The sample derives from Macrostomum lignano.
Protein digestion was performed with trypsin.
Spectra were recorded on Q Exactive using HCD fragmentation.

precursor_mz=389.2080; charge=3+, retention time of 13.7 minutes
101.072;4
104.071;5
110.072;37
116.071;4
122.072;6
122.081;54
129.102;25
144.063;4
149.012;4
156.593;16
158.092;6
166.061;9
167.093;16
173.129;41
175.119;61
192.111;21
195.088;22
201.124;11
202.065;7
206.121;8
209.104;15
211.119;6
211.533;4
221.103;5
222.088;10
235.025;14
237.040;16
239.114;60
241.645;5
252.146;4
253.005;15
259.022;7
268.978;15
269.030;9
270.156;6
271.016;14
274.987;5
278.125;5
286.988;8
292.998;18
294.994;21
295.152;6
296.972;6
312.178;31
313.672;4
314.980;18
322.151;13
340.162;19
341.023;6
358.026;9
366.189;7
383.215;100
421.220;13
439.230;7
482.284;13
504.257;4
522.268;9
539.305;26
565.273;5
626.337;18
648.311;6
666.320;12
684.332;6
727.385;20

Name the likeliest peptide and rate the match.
{"THTVTSGVAHR": 0.99}

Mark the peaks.
imm. H	110.072
y2²⁺	156.593
y1-NH3	158.092
int. TV-CO	173.129
y1	175.119
y3²⁺	192.111
int. TV	201.124
int. AH	209.104
a2	211.119
b2-H2O	221.103
b2	239.114
y4²⁺	241.645
y5²⁺	270.156
y2-NH3	295.152
y2	312.178
y6²⁺	313.672
b3-H2O	322.151
b3	340.162
y3-NH3	366.189
y3	383.215
b4-H2O	421.220
b4	439.230
y4	482.284
b5-H2O	522.268
y5	539.305
y6	626.337
b7-H2O	666.320
b7	684.332
y7	727.385